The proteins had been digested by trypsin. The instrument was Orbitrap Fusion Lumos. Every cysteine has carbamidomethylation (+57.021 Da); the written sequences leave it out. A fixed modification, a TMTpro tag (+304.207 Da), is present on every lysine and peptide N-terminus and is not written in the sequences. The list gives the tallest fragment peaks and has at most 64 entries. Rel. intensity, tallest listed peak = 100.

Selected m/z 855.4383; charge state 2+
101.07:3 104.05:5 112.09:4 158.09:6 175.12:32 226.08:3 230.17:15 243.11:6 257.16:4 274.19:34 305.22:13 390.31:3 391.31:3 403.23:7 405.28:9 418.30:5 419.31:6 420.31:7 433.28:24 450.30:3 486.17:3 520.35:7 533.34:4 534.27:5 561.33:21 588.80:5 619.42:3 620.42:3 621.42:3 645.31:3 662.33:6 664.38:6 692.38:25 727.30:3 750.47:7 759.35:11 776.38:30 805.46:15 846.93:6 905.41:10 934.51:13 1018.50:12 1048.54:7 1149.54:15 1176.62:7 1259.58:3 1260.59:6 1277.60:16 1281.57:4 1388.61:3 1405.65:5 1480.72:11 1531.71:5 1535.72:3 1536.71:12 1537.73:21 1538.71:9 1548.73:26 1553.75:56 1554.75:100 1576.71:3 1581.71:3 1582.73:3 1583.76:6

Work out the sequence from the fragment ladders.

The 2+ precursor ion, m/z 855.4383, has neutral mass 1708.862 Da.

y series, read from the C-terminus, starting from water plus a proton (19.018):
y1 175.12: +156.10 = R
y2 274.19: +99.07 = V
y3 403.23: +129.04 = E
y4 534.27: +131.04 = M
y5 662.33: +128.06 = Q
y6 776.38: +114.05 = N
y7 905.41: +129.03 = E
y8 1018.50: +113.09 = L/I
y9 1149.54: +131.04 = M
y10 1277.60: +128.06 = Q
The whole peptide (MH+) lies 432.27 above the last y ion, matching Q with the terminal +304.21

b ions: N-terminus first, starting mass one proton (1.007):
b1 433.28: +432.27 = Q with the terminal +304.21
b2 561.33: +128.05 = Q
b3 692.38: +131.05 = M
b4 805.46: +113.08 = L/I
b5 934.51: +129.05 = E
b6 1048.54: +114.03 = N
b7 1176.62: +128.08 = Q

The matching peptide is QQMLENQMEVR; 1708.856 Da is its calculated mass. The steps do not tell L from I, so the letters chosen there are not shown by the ladders.

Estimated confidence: 0.99
Fragment ions:
101.07 imm. Q
104.05 imm. M
112.09 imm. R-17
158.09 y1-17
175.12 y1
243.11 int(NQ)
257.16 y2-17
274.19 y2
305.22 whole tag
403.23 y3
405.28 a1
433.28 b1
533.34 a2
534.27 y4
561.33 b2
645.31 y5-17
662.33 y5
664.38 a3
692.38 b3
759.35 y6-17
776.38 y6
805.46 b4
846.93 p-17^2
905.41 y7
934.51 b5
1018.50 y8
1048.54 b6
1149.54 y9
1176.62 b7
1259.58 y10-18
1260.59 y10-17
1277.60 y10